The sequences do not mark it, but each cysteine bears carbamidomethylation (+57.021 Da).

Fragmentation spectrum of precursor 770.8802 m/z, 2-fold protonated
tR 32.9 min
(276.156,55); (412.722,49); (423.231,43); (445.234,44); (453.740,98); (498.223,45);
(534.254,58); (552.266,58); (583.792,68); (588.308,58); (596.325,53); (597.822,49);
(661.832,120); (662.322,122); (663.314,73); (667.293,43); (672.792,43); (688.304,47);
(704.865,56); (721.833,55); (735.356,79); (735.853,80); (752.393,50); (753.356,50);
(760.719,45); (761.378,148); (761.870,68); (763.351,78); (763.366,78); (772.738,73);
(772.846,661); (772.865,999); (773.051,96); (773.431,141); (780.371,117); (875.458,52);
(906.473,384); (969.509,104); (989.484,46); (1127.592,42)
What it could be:
* AFGEKEVLDEFEK (0.99)
Modifications: none | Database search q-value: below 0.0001 | Neutral mass: 1539.746 Da | Order not shown by the fragments: G3-E6, E12-K13
Labelled peaks:
276.16 → y2
423.23 → y3
534.25 → y4-H2O
552.27 → y4
661.83 → y11++
662.32 → b6
667.29 → y5
735.36 → y12++
735.85 → y12++ isotope
761.38 → b7
761.87 → precursor-H2O++
763.35 → y6-NH3
780.37 → y6
989.48 → b9

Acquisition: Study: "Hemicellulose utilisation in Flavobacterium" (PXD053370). The sample was sourced from Flavobacterium sp. F52. The sample: material: whole cells; medium: minimal A medium with glucose. The protease here was trypsin. For these measurements the instrument was Orbitrap Fusion.